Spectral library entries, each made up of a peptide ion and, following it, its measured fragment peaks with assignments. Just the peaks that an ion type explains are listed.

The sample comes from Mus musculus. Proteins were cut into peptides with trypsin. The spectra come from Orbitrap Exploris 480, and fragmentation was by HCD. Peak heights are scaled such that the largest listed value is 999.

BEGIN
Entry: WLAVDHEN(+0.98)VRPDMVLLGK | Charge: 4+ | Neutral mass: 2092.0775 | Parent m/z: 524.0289
idx	mz	Int.	ion
1	110.072	219	imm(H)
2	129.102	390	y(1)-H2O+
3	130.087	181	y(1)-NH3+
4	147.113	406	y(1)+
5	159.092	999	imm(W)
6	187.108	730	y(2)-NH3+
7	204.134	389	y(2)+
8	272.177	557	a(2)+
9	317.219	163	y(3)+
10	519.771	414	prec-NH3++++
11	520.023	669	prec-NH3++++ iso1
12	541.945	230	y(14)+++
13	564.333	611	y(10)++
14	574.968	299	y(15)+++
15	598.648	778	y(16)+++
16	621.845	154	y(11)++
17	622.349	194	y(11)++ iso1
18	636.342	519	y(17)+++
19	686.370	243	y(12)++
20	754.898	211	y(13)++
21	812.417	299	y(14)++
22	880.432	159	b(15)-NH3++
END
Estimated probability: 98%

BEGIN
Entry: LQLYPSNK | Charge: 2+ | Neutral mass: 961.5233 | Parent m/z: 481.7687
idx	mz	Int.	ion
1	129.102	221	y(1)-H2O+
2	130.086	60	y(1)-NH3+
3	136.076	193	imm(Y)
4	147.113	109	y(1)+
5	214.119	26	y(4)-H2O++
6	214.155	59	a(2)+
7	225.123	179	b(2)-NH3+
8	242.150	605	b(2)+
9	244.128	26	y(2)-NH3+
10	249.158	32	int LY-CO
11	261.157	80	y(2)+
12	277.155	36	int LY
13	281.126	28	int PSN-H2O
14	299.135	52	int PSN
15	348.188	62	y(3)+
16	355.235	101	b(3)+
17	416.221	203	y(7)-H2O++
18	427.231	77	y(4)-H2O+
19	428.212	76	y(4)-NH3+
20	445.241	999	y(4)+
21	590.296	44	y(5)-H2O+
22	608.304	345	y(5)+
23	721.388	568	y(6)+
24	831.434	25	y(7)-H2O+
25	832.421	214	y(7)-NH3+
26	849.445	82	y(7)+
END
Estimated probability: 99%

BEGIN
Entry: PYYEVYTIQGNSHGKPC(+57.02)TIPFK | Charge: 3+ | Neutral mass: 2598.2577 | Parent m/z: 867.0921
idx	mz	Int.	ion
1	129.102	152	y(1)-H2O+
2	136.076	203	imm(Y)
3	147.113	113	y(1)+
4	229.117	65	int EV
5	233.129	999	a(2)+
6	261.123	677	b(2)+
7	293.113	111	int YE
8	391.234	777	y(3)+
9	392.181	97	int YEV
10	424.187	257	b(3)+
11	525.234	74	a(4)+
12	553.229	443	b(4)+
13	624.303	79	a(5)+
14	652.297	275	b(5)+
15	721.862	92	y(13)++
16	777.385	109	y(14)-NH3++
17	785.891	108	y(14)++
18	815.365	85	b(6)+
19	842.443	97	y(15)++
20	862.448	246	y(7)+
21	892.961	264	y(16)++
22	974.491	555	y(17)++
23	974.992	740	y(17)++ iso1
24	1024.028	331	y(18)++
25	1047.563	118	y(9)+
26	1088.555	328	y(19)++
27	1161.566	540	y(20)-NH3++
28	1170.078	575	y(20)++
29	1251.614	155	y(21)++
30	1252.110	282	y(21)++ iso1
31	1442.730	97	y(13)+
END
Estimated probability: 99%

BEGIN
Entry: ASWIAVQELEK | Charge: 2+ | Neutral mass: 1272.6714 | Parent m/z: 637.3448
idx	mz	Int.	ion
1	129.102	156	y(1)-H2O+
2	131.081	169	a(2)+
3	147.113	128	y(1)+
4	159.077	116	b(2)+
5	159.092	845	imm(W)
6	327.145	413	b(3)-H2O+
7	345.156	211	b(3)+
8	518.281	85	y(4)+
9	629.319	75	y(5)-NH3+
10	646.339	124	y(5)+
11	745.412	321	y(6)+
12	816.447	999	y(7)+
13	929.531	450	y(8)+
14	1115.608	81	y(9)+
END
Estimated probability: 99%